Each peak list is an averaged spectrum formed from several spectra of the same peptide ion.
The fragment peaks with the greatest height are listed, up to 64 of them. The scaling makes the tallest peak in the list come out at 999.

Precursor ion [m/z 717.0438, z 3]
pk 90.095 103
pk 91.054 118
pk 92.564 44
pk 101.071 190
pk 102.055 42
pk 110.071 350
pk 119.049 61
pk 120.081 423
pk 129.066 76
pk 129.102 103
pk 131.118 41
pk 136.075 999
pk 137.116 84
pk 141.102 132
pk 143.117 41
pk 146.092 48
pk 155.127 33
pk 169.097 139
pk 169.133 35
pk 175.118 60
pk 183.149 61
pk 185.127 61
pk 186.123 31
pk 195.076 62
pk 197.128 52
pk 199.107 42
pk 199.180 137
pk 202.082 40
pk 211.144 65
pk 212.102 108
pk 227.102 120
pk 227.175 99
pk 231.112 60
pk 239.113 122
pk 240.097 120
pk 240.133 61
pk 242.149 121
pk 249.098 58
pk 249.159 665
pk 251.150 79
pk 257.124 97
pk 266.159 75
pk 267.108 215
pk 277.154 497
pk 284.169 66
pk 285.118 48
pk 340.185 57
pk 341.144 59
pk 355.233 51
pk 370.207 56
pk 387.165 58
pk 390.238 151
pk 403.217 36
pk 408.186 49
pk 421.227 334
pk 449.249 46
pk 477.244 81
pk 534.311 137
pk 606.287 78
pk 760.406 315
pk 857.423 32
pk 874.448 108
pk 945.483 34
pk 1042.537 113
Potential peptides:
1. YLLLQQFSNPANPEIHEK[Label:13C(6)15N(2)] (prob. 99%)
Modified residues: a heavy SILAC label on K18 | Calculated monoisotopic mass: 2148.1095 Da | Share of listed intensity explained: 81% | Source protein: Cysteine synthase A (cysK, P0ABK5) | Position in protein: 138-155 | Order taken from the database: Y1-L2, L4-N9, P13-E14
Peak annotations: 101.071 -> imm(Q) | 102.055 -> imm(E) | 110.071 -> imm(H) | 120.081 -> imm(F) | 136.075 -> imm(Y) | 137.116 -> y1-H2O | 141.102 -> int(PA-CO) | 155.127 -> y1 | 169.097 -> int(PA) | 199.107 -> int(PE-CO) | 199.180 -> int(LL-CO) | 202.082 -> int(SN) | 212.102 -> int(NP) | 227.102 -> int(PE) | 227.175 -> int(LL) | 239.113 -> int(HE-CO) | 242.149 -> int(LQ) | 249.098 -> int(HE-H2O) | 249.159 -> a2 | 251.150 -> int(IH) | 257.124 -> int(QQ) | 266.159 -> y2-H2O | 267.108 -> int(HE) | 277.154 -> b2 | 284.169 -> y2 | 340.185 -> int(PEI) | 341.144 -> int(NPE) | 355.233 -> int(LLQ) | 370.207 -> int(LQQ) | 390.238 -> b3 | 403.217 -> y3-H2O | 421.227 -> y3 | 477.244 -> int(PEIH) | 534.311 -> y4 | 606.287 -> int(PEIHE) | 760.406 -> y6 | 857.423 -> y7-NH3 | 874.448 -> y7 | 945.483 -> y8 | 1042.537 -> y9

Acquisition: The sample was obtained from Escherichia coli. Fragmentation type: HCD.